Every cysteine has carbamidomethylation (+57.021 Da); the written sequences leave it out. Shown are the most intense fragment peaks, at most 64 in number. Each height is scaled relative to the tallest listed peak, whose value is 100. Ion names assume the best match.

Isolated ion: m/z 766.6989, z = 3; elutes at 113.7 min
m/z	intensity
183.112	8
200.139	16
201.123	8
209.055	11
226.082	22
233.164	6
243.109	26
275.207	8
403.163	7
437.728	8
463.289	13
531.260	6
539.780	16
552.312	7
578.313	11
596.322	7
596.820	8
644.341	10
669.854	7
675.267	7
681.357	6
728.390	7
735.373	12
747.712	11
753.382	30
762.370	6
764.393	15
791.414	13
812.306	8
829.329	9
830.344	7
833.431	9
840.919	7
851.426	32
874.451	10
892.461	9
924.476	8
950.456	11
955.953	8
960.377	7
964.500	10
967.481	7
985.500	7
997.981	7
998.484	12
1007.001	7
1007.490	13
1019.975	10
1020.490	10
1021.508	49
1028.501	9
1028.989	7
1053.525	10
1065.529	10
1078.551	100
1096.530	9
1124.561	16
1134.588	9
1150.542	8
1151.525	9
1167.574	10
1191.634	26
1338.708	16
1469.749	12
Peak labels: 275.207 = y2; 463.289 = y4; 578.313 = y5; 764.393 = y6; 851.426 = y7; 964.500 = y8; 1078.551 = y10; 539.780 = y10 2+; 1191.634 = y11; 596.322 = y11 2+; 1338.708 = y12; 669.854 = y12 2+; 1469.749 = y13; 735.373 = y13 2+; 1007.001 = y18 2+; 829.329 = b7; 960.377 = b8; 531.260 = y10-NH3 2+; 997.981 = y18-H2O 2+; 998.484 = y18-NH3 2+; 812.306 = b7-NH3; 183.112 = int LS-H2O; 201.123 = int LS; 403.163 = int WDT; 596.820 = y11 2+ M+1
Leading candidate: (carb)-NQQDDGKMFIGGLSWDTSKK - likely / NQQDDGK(carb)MFIGGLSWDTSKK - long shot
Protein: Heterogeneous nuclear ribonucleoprotein D-like (HNRNPDL, O14979)

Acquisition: The sample derives from Homo sapiens. Recorded for this sample: strain: LoVo. The digestion used trypsin. Fragmentation used: HCD.